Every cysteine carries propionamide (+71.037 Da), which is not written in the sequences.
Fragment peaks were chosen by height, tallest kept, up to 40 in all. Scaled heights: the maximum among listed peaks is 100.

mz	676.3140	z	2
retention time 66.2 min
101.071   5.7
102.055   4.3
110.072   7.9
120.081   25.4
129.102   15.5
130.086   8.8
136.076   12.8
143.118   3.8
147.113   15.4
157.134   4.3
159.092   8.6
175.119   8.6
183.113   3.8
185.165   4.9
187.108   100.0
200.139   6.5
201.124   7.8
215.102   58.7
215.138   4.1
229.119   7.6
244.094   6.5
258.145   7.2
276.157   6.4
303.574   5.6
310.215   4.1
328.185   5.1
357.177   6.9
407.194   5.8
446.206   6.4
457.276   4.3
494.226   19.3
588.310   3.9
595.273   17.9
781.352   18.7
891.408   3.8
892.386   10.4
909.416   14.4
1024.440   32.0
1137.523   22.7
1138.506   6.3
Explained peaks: 147.113 y1+, 276.157 y2+, 407.194 y3+, 494.226 y4+, 595.273 y5+, 781.352 y6+, 909.416 y7+, 1024.440 y8+, 1137.523 y9+, 215.102 b2+, 328.185 b3+, 129.102 y1-H2O+, 130.086 y1-NH3+, 258.145 y2-H2O+, 891.408 y7-H2O+, 892.386 y7-NH3+, 446.206 y7-H2O++, 187.108 a2+, 201.124 LD-CO internal, 229.119 LD internal, 244.094 DQ internal, 357.177 LDQ internal, 101.071 immonium Q, 102.055 immonium E, 159.092 immonium W
Peptide: DVLDQWTSMEK [99%]
Modified residues: none | Molecular formula: C58H90N14O21S | Precursor error: +0.7 ppm | Intensity explained: 80% | Cleavages seen: 9 of 10 | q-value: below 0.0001 | From protein: medium-chain acyl-CoA ligase (ACSM3, F1MES1)

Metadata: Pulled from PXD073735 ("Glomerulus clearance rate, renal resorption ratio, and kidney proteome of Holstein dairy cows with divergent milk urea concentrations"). Sample from Bos taurus. Cleavage enzyme: trypsin. Instrument: Q Exactive HF.